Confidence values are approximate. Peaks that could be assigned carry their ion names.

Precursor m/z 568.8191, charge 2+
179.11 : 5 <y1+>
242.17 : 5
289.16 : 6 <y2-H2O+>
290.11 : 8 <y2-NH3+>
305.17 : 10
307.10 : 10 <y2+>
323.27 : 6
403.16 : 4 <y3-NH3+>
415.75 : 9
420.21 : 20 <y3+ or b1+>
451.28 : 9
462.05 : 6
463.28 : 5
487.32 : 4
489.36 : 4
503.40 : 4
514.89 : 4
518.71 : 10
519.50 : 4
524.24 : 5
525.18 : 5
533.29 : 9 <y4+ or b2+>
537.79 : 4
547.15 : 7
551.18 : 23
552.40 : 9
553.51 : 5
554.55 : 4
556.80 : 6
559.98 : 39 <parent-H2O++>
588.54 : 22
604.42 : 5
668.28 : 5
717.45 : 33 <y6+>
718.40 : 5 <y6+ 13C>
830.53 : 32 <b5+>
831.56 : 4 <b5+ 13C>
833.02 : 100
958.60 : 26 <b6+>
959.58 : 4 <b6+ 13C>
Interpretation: (+304.21)-DLAILQC(+57.02)
How sure: 99%
Modified residues: a TMTpro tag on the N-terminus and carbamidomethylation on C7; Chemical formula: C43[13C]7H86N10[15N]2O15S; Share of listed intensity explained: 43%; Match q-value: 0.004; Species: Homo sapiens; Cleavage: one end was not made by the enzyme; Stretches of unproven order: L2-L5

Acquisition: Sample: Homo sapiens. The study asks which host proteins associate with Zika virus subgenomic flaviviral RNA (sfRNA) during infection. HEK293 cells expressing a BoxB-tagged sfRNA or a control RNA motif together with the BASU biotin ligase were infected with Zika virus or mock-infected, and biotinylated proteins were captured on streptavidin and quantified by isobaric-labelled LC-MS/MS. Recorded for this sample: strain: HEK293; material: streptavidin pulldown of cell lysate; extract: biotinylated proteins (BASU proximity labelling, streptavidin enrichment); mixed conditions: ZIKV sfRNA-BoxB or control RNA motif, Zika virus or mock infection. The peptides come from proteins digested with trypsin. Instrument: Q Exactive HF (fragmentation by CID). Expect fragment mass errors of up to 0.5 m/z.